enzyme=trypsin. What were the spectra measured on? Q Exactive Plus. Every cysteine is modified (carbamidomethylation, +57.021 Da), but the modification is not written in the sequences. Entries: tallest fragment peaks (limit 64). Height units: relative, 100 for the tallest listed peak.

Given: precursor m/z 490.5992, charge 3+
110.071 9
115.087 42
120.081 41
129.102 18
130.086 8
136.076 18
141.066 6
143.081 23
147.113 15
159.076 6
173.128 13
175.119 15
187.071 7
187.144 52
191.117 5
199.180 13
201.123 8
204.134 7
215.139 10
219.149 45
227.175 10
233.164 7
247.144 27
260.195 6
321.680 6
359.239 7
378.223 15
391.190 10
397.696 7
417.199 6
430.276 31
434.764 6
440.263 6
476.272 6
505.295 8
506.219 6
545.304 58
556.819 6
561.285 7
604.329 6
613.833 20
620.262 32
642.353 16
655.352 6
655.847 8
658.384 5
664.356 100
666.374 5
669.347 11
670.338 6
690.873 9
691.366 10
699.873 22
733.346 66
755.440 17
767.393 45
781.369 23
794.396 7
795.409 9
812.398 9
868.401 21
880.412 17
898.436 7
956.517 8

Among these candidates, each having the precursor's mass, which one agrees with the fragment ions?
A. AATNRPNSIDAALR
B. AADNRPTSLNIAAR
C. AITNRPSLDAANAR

A, which is AATNRPNSIDAALR. A count of matched b and y ions gives 11 for A, 5 for B and 2 for C.

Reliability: confident
Identified fragments: {"175.119": "y1", "359.239": "y3", "430.276": "y4", "545.304": "y5", "658.384": "y6", "956.517": "y9", "613.833": "y11++", "664.356": "y12++", "699.873": "y13++", "143.081": "b2", "812.398": "b8", "655.352": "y12-H2O++", "655.847": "y12-NH3++", "690.873": "y13-H2O++", "691.366": "y13-NH3++", "794.396": "b8-H2O", "397.696": "b8-H2O++", "115.087": "a2"}